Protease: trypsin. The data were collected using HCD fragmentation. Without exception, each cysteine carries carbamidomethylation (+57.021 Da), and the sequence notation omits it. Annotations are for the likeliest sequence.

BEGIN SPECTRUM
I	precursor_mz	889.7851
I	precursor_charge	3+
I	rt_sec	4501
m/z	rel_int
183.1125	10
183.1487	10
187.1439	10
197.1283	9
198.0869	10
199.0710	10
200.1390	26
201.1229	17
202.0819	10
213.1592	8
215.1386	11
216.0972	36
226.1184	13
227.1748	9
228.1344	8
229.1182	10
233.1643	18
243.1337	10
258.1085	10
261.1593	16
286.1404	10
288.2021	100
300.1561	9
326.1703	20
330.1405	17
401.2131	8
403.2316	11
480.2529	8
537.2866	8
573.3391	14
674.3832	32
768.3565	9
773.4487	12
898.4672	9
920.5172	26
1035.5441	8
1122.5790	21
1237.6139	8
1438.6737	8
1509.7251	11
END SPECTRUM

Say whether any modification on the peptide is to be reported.
No, nothing to report.

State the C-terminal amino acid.
Arginine (R)

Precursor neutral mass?
2666.333 Da [(m/z − 1.00728) × 3].

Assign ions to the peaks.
{"288.2021": "y2+ +LR", "403.2316": "y3+ +D", "573.3391": "y5+ +GL", "674.3832": "y6+ +T", "773.4487": "y7+ +V", "920.5172": "y8+ +F", "1035.5441": "y9+ +D", "1122.5790": "y10+ +S", "1237.6139": "y11+ +D", "1438.6737": "y13+ +SN", "1509.7251": "y14+ +A", "216.0972": "b2+ +TN", "330.1405": "b3+ +N", "898.4672": "b9+", "198.0869": "b2-H2O+", "199.0710": "b2-NH3+", "768.3565": "b8-NH3+", "183.1125": "internal-VT-H2O", "201.1229": "internal-VT", "202.0819": "internal-SN", "213.1592": "internal-VL", "229.1182": "internal-LD", "233.1643": "internal-LF-CO", "258.1085": "internal-ADA", "261.1593": "internal-LF", "286.1404": "internal-VAD"}

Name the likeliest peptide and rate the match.
TNNVADAVLFLASNDSDFVTGLDLR, probability 90%

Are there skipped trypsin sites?
Zero.

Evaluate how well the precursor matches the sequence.
The theoretical value, m/z 889.7802, yields a relative error of +5.5 ppm.